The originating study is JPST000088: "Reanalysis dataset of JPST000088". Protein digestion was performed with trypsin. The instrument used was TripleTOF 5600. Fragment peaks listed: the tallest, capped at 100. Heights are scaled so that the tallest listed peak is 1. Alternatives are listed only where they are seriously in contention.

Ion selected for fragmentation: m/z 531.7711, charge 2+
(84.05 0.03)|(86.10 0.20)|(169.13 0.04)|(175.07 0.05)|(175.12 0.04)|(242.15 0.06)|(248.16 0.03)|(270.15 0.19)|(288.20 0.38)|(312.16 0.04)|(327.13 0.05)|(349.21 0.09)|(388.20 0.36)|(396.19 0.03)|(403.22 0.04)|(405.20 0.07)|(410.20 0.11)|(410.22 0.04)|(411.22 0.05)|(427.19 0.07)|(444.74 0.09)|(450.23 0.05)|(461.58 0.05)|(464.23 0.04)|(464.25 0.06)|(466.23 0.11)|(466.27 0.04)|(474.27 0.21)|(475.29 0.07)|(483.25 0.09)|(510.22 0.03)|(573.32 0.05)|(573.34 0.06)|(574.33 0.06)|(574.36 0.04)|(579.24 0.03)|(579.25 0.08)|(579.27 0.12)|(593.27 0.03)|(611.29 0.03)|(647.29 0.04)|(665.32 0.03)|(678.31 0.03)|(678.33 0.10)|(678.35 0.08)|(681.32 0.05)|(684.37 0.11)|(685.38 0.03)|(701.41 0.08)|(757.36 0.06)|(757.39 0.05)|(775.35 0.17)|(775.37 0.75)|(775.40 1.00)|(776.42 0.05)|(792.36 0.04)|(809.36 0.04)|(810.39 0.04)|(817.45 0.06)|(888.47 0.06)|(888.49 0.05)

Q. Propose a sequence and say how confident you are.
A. SSLPVDDTTK
Est. probability: 0.99
Alternatives: none

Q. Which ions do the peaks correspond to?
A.
- 775.37: y7
- 388.20: y7^2
- 86.10: imm. L/I
- 270.15: b3-H2O
- 678.33: y6
- 349.21: y3
- 444.74: y8^2
- 579.25: y5
- 427.19: internal-PVDD
- 888.47: y8
- 175.07: b2
- 464.23: y4
- 466.27: b5-H2O
- 248.16: y2

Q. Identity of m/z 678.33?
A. The signal at m/z 678.33 is annotated y6: the last 6 residues (VDDTTK), charge 1+.

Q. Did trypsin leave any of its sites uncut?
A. No missed cleavages.

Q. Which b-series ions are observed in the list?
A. b2.

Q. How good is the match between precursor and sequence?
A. The calculated value is m/z 531.7693, and the resulting error is +3.4 ppm.